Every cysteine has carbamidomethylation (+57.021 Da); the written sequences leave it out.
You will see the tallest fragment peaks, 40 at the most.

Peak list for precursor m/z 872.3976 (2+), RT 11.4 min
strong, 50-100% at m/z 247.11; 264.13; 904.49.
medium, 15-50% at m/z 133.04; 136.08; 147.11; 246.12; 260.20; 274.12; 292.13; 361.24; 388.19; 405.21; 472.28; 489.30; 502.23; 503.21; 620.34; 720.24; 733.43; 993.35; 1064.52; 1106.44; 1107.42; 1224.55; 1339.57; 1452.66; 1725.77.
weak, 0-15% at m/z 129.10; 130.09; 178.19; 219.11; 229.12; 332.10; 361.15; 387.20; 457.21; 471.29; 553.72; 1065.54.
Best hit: QYLDCCGNLMQTLK
Est. probability: 0.99
Close rivals: n/a
PTMs: only the fixed ones
Theoretical neutral mass: 1742.7790 Da
Bond coverage: 11 of 13
Fragment annotation: 264.13 = a2, 904.49 = y8, 361.24 = y3, 620.34 = y5, 1339.57 = y11, 1224.55 = y10, 292.13 = b2, 147.11 = y1, 489.30 = y4, 1064.52 = y9, 1452.66 = y12, 274.12 = b2-H2O, 993.35 = b8-H2O, 502.23 = b4-H2O, 388.19 = b3-NH3, 260.20 = y2, 405.21 = b3, 1107.42 = b9-NH3, 503.21 = b4-NH3, 136.08 = Imm-Y, 472.28 = y4-NH3, 733.43 = y6, 1106.44 = b9-H2O, 133.04 = Imm-C(cam), 471.29 = y4-H2O, 130.09 = y1-NH3, 129.10 = y1-H2O, 229.12 = int. LD, 361.15 = int. MQT, 332.10 = int. CGN, 387.20 = b3-H2O

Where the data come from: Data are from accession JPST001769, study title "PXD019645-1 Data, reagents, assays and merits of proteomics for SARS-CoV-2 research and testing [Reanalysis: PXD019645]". Peptides were generated by digestion with trypsin. MS instrument: Orbitrap Fusion Lumos.